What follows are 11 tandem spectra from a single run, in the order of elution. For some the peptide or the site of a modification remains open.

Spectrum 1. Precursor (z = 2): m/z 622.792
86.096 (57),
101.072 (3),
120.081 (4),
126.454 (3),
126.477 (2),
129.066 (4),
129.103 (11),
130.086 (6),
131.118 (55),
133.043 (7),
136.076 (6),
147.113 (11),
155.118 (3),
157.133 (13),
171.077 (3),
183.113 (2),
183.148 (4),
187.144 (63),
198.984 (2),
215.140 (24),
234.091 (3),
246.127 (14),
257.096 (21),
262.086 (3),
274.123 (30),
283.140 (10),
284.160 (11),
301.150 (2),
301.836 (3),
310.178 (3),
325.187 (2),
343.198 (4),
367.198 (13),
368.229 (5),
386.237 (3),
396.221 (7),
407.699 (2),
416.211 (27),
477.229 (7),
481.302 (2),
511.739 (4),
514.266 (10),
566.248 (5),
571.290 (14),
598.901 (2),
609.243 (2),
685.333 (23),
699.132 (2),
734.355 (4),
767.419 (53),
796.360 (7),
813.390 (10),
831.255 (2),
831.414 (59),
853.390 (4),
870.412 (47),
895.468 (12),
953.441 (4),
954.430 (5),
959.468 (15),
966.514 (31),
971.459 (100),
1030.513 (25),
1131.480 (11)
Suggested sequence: LC(cam)TGQNGFGYK (0.99)
Fragment annotation:
ion	m/z
immonium L/I	86.096
immonium Q	101.072
immonium F	120.081
y1-H2O	129.103
y1-NH3	130.086
immonium C(cam)	133.043
immonium Y	136.076
y1	147.113
C(cam)T-CO internal	234.091
a2	246.127
C(cam)T internal	262.086
b2	274.123
y2	310.178
y3	367.198
y9-H2O²⁺	477.229
y4	514.266
y10²⁺	566.248
y5	571.290
y6	685.333
y7-NH3	796.360
y7	813.390
y8-NH3	853.390
y8	870.412
y9-H2O	953.441
y9-NH3	954.430
y9	971.459
y10	1131.480

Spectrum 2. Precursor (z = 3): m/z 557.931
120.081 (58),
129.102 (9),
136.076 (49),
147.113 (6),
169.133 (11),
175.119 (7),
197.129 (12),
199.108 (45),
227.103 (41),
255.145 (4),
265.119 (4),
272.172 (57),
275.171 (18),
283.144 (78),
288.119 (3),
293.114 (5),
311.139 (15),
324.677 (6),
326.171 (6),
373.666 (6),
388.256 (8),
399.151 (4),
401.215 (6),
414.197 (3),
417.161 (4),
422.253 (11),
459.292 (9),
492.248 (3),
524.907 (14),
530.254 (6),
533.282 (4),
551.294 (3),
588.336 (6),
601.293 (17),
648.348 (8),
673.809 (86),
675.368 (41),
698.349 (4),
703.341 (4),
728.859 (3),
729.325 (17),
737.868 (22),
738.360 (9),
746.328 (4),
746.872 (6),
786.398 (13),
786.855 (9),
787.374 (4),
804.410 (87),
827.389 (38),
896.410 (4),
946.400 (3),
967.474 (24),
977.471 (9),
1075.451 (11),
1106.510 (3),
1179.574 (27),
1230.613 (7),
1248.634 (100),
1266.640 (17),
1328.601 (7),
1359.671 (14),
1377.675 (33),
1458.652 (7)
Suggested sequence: VPEPVRS(ph)PEAEEPR (0.95)
Fragment annotation:
ion	m/z
a2	169.133
y1	175.119
b2	197.129
y2-NH3	255.145
y2	272.172
b3	326.171
y3	401.215
y7²⁺	414.197
y13³⁺	524.907
y4	530.254
y5	601.293
y11²⁺	673.809
y12-H2O²⁺	729.325
y13-H3PO4²⁺	737.868
PEPVRS(ph) internal	746.328
y13²⁺	786.855
y7	827.389
y8-H3PO4	896.410
y11-H3PO4	1248.634
y11-H2O	1328.601
y12-H3PO4	1377.675

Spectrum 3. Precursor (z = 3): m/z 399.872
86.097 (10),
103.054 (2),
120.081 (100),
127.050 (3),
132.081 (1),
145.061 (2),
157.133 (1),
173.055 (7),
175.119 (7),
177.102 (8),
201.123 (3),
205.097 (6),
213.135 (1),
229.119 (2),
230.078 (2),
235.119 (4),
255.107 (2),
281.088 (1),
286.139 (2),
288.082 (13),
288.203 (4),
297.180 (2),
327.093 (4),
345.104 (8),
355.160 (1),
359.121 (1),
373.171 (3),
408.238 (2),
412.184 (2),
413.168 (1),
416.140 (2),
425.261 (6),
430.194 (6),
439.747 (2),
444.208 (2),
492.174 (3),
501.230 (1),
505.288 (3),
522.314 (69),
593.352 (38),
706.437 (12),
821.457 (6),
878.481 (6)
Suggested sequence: FGN(deam)GDIAPHIR (0.99)
Fragment annotation:
ion	m/z
immonium L/I	86.097
immonium F	120.081
GN(deam)-CO internal	145.061
GN(deam) internal	173.055
y1	175.119
a2	177.102
DI-CO internal	201.123
b2	205.097
y3²⁺	213.135
DI internal	229.119
GN(deam)G internal	230.078
PH internal	235.119
GDI internal	286.139
N(deam)GD internal	288.082
y2	288.203
y5²⁺	297.180
GN(deam)GD internal	345.104
y3-NH3	408.238
y3	425.261
y8²⁺	439.747
b5	492.174
y4-NH3	505.288
y4	522.314
y5	593.352
y6	706.437
y7	821.457
y8	878.481

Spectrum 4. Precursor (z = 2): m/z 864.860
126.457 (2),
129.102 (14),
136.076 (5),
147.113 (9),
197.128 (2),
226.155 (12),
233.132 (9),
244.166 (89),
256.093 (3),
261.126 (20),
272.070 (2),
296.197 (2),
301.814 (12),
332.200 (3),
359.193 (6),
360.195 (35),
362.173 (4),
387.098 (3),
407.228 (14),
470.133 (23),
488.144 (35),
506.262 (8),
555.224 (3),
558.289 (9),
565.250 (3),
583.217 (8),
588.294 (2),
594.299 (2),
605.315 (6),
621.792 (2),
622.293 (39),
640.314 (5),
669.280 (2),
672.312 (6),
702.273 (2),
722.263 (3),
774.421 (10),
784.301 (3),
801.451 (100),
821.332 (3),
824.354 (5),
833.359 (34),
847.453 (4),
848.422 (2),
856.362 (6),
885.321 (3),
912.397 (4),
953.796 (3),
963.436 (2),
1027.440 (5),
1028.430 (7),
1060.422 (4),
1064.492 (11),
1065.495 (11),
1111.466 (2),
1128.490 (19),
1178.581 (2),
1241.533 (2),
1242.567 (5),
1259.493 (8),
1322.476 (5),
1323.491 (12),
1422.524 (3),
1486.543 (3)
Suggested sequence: C(pyrocam)AGDTITDKDM(ox)DYPK (0.70)
Fragment annotation:
ion	m/z
y1-H2O	129.102
immonium Y	136.076
y1	147.113
y2-H2O	226.155
y2	244.166
b3	272.070
b4	387.098
y3	407.228
b5-H2O	470.133
b5	488.144
b6-H2O	583.217
y5	669.280
b7	702.273
y7	912.397
y8-CH4SO	963.436
y8	1027.440
b10	1060.422
y9-CH4SO	1064.492
y9-CH4SO isotope	1065.495
y9-NH3	1111.466
y9	1128.490
b12	1322.476

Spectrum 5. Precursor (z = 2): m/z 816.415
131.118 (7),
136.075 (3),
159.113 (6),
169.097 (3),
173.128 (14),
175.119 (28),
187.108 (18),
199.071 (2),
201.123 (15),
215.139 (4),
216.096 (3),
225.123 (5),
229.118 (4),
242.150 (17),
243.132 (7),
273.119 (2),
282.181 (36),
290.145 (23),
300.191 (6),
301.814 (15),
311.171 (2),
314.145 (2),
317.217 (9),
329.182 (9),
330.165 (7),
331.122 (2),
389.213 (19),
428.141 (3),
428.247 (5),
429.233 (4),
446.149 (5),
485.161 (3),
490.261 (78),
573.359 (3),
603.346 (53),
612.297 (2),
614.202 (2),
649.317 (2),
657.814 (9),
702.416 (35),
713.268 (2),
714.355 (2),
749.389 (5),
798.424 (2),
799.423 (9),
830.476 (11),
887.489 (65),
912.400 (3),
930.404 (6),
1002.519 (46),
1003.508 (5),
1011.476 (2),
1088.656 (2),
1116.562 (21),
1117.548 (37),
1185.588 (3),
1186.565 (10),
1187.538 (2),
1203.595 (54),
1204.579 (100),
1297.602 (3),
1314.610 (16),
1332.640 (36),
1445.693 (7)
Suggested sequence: VSLQ(deam)SNDGQVITVDR (0.60); VSLQSN(deam)DGQVITVDR (0.35)
The site of the modification is ambiguous.
Fragment annotation for the leading candidate:
ion	m/z
a2	159.113
b2-H2O	169.097
SL-CO internal	173.128
y1	175.119
b2	187.108
SL internal	201.123
IT internal	215.139
LQ(deam) internal	243.132
y2-NH3	273.119
b3-H2O	282.181
y2	290.145
b3	300.191
SLQ(deam) internal	330.165
Q(deam)SN internal	331.122
y3	389.213
b4	429.233
Q(deam)SND internal	446.149
y4	490.261
y5	603.346
b6-H2O	612.297
y12-H2O²⁺	657.814
y6	702.416
y13-H2O²⁺	714.355
y7	830.476
y8	887.489
b9-H2O	912.400
y9	1002.519
b10-H2O	1011.476
y10	1116.562
y11-H2O	1185.588
y11-NH3	1186.565
y11	1203.595
y12	1332.640

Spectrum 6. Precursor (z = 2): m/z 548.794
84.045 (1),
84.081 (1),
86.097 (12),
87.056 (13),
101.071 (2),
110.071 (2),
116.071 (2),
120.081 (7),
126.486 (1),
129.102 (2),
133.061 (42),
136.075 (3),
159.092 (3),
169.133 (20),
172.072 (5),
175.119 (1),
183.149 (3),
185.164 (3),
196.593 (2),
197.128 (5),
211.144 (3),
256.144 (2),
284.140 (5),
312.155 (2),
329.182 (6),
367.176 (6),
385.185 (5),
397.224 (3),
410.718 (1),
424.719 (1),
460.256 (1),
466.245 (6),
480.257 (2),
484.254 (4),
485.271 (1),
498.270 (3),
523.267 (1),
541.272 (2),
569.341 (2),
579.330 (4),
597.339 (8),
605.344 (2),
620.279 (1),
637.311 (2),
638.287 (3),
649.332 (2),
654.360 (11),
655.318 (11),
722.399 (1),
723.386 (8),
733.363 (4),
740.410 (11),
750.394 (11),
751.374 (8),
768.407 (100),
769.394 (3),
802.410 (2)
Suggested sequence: IPWTVGNPVN (0.99)
Fragment annotation:
ion	m/z
immonium L/I	86.097
immonium N	87.056
y1	133.061
immonium W	159.092
PV-CO internal	169.133
GN internal	172.072
a2	183.149
PV internal	197.128
b2	211.144
PW-CO internal	256.144
PW internal	284.140
y3-NH3	312.155
y3	329.182
PWT-H2O internal	367.176
PWT internal	385.185
b3	397.224
b4-H2O	480.257
PWTV internal	484.254
b4	498.270
a5	569.341
b5-H2O	579.330
b5	597.339
b6	654.360
PWTVGN internal	655.318
a7	740.410
b7-H2O	750.394
b7-NH3	751.374
b7	768.407

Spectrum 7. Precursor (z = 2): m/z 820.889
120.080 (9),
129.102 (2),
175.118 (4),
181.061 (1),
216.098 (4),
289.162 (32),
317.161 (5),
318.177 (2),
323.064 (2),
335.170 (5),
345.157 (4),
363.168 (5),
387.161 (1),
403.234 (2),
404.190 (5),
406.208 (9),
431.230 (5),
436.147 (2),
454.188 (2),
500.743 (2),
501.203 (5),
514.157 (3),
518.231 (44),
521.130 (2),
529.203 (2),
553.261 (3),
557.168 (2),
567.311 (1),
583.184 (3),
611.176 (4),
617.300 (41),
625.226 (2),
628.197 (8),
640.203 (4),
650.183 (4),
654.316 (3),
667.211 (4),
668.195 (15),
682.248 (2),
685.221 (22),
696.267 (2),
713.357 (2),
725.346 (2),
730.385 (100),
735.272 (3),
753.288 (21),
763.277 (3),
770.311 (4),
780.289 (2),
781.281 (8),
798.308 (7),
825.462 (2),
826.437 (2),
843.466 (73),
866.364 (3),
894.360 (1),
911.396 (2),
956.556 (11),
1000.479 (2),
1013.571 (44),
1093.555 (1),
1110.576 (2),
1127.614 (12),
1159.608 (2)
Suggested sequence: AGSFC(triox)NGLILVNDGGR (0.90)
Fragment annotation:
ion	m/z
immonium F	120.080
y1	175.118
b3	216.098
y3	289.162
C(triox)NG internal	323.064
a4	335.170
b4-H2O	345.157
b4	363.168
y4-NH3	387.161
y4	404.190
C(triox)NGL internal	436.147
y5-NH3	501.203
b5	514.157
y5	518.231
b6-NH3	611.176
y6	617.300
b6	628.197
b7-H2O	667.211
b7-NH3	668.195
b7	685.221
y7	730.385
a8	770.311
b8-H2O	780.289
b8-NH3	781.281
b8	798.308
y8-H2O	825.462
y8-NH3	826.437
y8	843.466
b9-NH3	894.360
b9	911.396
y9	956.556
y10	1013.571
y11-NH3	1110.576
y11	1127.614

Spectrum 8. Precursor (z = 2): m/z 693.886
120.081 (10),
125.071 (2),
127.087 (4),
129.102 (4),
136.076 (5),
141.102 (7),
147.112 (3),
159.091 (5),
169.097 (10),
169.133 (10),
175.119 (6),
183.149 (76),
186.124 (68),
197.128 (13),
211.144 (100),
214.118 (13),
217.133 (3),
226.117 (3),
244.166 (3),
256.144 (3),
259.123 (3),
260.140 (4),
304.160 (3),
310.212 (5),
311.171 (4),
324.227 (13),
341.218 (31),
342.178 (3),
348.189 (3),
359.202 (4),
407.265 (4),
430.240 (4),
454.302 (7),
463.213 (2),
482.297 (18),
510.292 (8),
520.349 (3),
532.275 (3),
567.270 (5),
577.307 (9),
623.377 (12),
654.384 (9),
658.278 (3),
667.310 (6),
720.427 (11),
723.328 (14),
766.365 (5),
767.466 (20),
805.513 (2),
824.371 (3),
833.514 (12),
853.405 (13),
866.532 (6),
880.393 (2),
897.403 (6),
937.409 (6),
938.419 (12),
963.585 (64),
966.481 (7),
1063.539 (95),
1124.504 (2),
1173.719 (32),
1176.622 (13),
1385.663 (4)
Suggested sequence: PIIPLSVSFEER (0.99)
Fragment annotation:
ion	m/z
immonium F	120.081
y1	175.119
a2	183.149
b2	211.144
y2	304.160
b3	324.227
y9²⁺	532.275
y6	766.365
y7	853.405
y8	966.481
y9	1063.539
y10	1176.622

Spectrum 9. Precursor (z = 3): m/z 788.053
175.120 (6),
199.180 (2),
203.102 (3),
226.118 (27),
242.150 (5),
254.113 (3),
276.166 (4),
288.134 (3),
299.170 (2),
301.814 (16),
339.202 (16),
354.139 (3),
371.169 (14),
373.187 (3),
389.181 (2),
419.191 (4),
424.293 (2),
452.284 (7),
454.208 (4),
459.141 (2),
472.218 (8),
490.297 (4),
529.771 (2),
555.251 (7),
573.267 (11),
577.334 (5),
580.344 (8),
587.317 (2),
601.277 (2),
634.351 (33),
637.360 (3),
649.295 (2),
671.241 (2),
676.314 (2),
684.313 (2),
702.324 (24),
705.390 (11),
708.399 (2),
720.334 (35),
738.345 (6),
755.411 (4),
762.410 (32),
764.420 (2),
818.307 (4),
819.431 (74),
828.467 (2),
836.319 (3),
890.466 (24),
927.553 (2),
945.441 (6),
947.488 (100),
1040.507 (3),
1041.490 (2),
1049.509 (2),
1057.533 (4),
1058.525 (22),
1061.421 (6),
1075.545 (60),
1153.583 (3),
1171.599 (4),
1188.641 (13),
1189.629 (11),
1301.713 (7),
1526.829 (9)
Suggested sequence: TTS(ph)FATFPQLLQGAGGAGSTLTR (0.80); TTSFAT(ph)FPQLLQGAGGAGSTLTR (0.10)
The site of the modification is ambiguous.
Fragment annotation for the leading candidate:
ion	m/z
y1	175.120
b2	203.102
PQ internal	226.118
QL internal	242.150
y2	276.166
LQG internal	299.170
PQL internal	339.202
FPQ internal	373.187
b4-H3PO4	419.191
PQLL internal	452.284
y4	490.297
y12-NH3²⁺	529.771
y5	577.334
PQLLQ internal	580.344
y6	634.351
b6-H2O	671.241
y7	705.390
b7-H3PO4	738.345
y16-NH3²⁺	755.411
y8	762.410
b7-H2O	818.307
y9	819.431
b7	836.319
y10	890.466
y11	947.488
y12-H2O	1057.533
y12-NH3	1058.525
b9	1061.421
y12	1075.545
y13-NH3	1171.599
y13	1188.641
b11-H3PO4	1189.629
y14	1301.713
y16	1526.829

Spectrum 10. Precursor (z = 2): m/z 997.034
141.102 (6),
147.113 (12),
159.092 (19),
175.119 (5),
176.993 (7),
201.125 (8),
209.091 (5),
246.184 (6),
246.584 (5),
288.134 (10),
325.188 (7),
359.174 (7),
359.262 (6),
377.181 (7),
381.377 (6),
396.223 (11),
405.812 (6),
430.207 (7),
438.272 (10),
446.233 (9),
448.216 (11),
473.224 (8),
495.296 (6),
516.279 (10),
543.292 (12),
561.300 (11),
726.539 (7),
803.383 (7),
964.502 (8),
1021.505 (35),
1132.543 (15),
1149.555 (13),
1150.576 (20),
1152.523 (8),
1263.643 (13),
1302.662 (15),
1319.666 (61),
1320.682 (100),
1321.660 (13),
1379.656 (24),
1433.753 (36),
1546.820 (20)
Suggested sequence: AFSAALLGIQGSGWGW(diox)LVK (0.45); AFSAALLGIQGSGW(diox)GWLVK (0.40)
The site of the modification is ambiguous.
Fragment annotation for the leading candidate:
ion	m/z
y1	147.113
immonium W	159.092
y2	246.184
b3-H2O	288.134
b4-H2O	359.174
y3	359.262
b4	377.181
b5-H2O	430.207
b5	448.216
b6-H2O	543.292
b6	561.300
y8	964.502
y9	1021.505
y10-NH3	1132.543
y10	1149.555
y12-NH3	1302.662
y12	1319.666

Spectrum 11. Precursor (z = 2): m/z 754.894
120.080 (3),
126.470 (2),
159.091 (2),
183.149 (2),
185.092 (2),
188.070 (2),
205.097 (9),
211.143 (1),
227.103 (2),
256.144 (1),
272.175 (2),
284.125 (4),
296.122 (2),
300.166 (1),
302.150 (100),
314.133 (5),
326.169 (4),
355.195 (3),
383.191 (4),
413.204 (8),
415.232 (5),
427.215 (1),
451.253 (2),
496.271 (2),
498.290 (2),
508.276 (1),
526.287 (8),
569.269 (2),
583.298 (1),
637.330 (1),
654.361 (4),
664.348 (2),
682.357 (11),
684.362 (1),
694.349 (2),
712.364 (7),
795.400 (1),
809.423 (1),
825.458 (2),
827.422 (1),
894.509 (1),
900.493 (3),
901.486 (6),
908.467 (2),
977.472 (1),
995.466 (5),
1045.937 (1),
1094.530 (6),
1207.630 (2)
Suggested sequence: WIGPEVPSEVLPW (0.99)
Fragment annotation:
ion	m/z
immonium W	159.091
LP-CO internal	183.149
PS internal	185.092
y1	205.097
LP internal	211.143
PE internal	227.103
a2	272.175
GPE internal	284.125
PSE-H2O internal	296.122
b2	300.166
y2	302.150
PSE internal	314.133
PEV internal	326.169
GPEV internal	383.191
EVPS internal	413.204
y3	415.232
PSEVL internal	526.287
b5	583.298
a6	654.361
b6-H2O	664.348
b6	682.357
y6-H2O	712.364
y7-H2O	809.423
y7	827.422
b9-H2O	977.472
b9	995.466
b10	1094.530
b11	1207.630

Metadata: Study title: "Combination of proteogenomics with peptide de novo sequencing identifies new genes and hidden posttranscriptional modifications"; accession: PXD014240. The material is from Sordaria macrospora. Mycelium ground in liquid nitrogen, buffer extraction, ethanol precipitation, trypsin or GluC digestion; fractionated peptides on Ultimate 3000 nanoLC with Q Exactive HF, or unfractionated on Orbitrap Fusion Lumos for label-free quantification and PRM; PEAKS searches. The sample: strain: R19027 (wild type); genotype: wild type; genome: PRJNA391581; material: mycelium; time: 7 days; medium: BMM liquid medium; method: trypsin digestion, pH 8. Proteolysis: trypsin.